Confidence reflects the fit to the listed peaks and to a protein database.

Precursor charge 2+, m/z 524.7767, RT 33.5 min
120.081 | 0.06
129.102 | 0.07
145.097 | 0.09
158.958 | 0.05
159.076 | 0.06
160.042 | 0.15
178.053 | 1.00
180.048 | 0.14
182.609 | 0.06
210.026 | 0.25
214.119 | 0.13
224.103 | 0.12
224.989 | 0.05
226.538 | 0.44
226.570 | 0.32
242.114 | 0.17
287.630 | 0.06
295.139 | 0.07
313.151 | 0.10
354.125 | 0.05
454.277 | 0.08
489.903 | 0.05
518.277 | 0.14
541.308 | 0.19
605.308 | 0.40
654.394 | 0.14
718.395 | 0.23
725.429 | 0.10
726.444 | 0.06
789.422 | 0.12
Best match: ASTAISPM(ox)VR
How sure: 99%
Chemical formula: C43H77N13O15S | Calculated mass: 1047.5383 Da | Share of listed intensity explained: 35%
Fragment annotation:
ion	m/z
y4	518.277
y5	605.308
y6	718.395
y7	789.422
b2	159.076
y4-64	454.277
y5-64	541.308
y6-64	654.394
y7-64	725.429
b3-18	242.114
b4-18	313.151

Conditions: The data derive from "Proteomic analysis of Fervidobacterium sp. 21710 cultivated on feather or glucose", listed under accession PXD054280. Sample details: organism: Fervidobacterium sp; strain: DSM 21710; genome: CP126500. The digesting enzyme was trypsin. Instrument of acquisition: Orbitrap Exploris 480.